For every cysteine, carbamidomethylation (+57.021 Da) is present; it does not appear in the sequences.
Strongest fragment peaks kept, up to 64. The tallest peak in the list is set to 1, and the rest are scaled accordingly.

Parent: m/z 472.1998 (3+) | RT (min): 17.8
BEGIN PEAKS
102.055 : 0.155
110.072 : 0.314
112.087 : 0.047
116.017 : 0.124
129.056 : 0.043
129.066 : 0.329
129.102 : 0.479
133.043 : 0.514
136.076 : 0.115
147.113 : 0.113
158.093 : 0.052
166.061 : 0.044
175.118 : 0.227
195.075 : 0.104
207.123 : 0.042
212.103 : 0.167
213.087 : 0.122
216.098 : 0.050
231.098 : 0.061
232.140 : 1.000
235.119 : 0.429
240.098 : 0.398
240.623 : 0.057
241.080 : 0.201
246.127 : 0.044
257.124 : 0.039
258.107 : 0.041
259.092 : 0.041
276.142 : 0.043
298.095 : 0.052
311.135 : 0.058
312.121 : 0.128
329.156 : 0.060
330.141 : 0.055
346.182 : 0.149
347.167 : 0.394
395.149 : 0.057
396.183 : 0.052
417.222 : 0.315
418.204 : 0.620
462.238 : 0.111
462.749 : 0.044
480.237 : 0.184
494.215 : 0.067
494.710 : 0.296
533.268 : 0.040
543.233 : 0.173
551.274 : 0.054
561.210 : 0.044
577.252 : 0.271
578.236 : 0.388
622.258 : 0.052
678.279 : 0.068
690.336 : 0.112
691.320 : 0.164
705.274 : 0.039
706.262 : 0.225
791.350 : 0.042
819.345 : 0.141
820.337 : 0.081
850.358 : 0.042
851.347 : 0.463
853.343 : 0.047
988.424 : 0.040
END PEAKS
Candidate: EQ(deam)APHCICAN(deam)GR (more likely than not)
Measured neutral mass: 1413.578 Da
Peak assignments: 102.055 -> a1, 110.072 -> imm. H, 112.087 -> imm. R-NH3, 133.043 -> imm. C(cam), 158.093 -> y1-NH3, 175.118 -> y1, 207.123 -> PH-CO internal, 231.098 -> a2, 232.140 -> y2, 235.119 -> PH internal, 241.080 -> b2-H2O, 259.092 -> b2, 298.095 -> HC internal, 312.121 -> b3-H2O, 329.156 -> y3-H2O, 330.141 -> y3-NH3, 347.167 -> y3, 395.149 -> PHC internal, 418.204 -> y4, 494.710 -> y8++, 543.233 -> y9++, 561.210 -> y5-NH3, 578.236 -> y5, 691.320 -> y6, 706.262 -> b6-H2O, 819.345 -> b7-H2O, 851.347 -> y7

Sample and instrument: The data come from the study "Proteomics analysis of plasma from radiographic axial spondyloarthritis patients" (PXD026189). This sample is of Homo sapiens origin. The sample was digested using trypsin. Measured on Q Exactive HF.